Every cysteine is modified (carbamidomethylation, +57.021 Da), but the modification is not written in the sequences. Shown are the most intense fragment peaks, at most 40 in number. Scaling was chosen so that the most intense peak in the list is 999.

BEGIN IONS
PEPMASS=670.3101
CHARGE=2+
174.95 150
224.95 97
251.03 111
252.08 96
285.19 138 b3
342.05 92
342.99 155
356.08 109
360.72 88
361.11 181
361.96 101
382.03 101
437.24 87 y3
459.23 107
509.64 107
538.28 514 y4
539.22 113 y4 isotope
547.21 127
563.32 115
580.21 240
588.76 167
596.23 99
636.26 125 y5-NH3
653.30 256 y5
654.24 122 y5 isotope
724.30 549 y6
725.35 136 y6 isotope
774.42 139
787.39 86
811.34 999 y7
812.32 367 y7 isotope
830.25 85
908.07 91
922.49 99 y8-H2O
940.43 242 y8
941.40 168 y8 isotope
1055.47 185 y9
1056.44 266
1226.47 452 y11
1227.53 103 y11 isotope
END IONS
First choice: LGNDESADTYVR
How sure: near certain
Calculated monoisotopic mass: 1338.6052 Da
Mass error: +0.4 ppm
Source protein: PBS lyase HEAT-like repeat (Tery_0995, Q117F1)
Protein positions: 172-183
Residues whose order the peaks leave open: G2-N3, Y10-R12

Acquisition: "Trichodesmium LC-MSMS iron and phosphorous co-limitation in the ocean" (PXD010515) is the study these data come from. This sample is of Trichodesmium erythraeum IMS101 origin. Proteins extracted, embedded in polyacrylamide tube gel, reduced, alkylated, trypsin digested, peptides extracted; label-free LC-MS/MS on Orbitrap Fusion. Sample details: strain: IMS101. Peptides were generated by digestion with trypsin. Mass spectrometer used: Orbitrap Fusion. Fragments were measured at unit resolution, so match them within 0.5 m/z.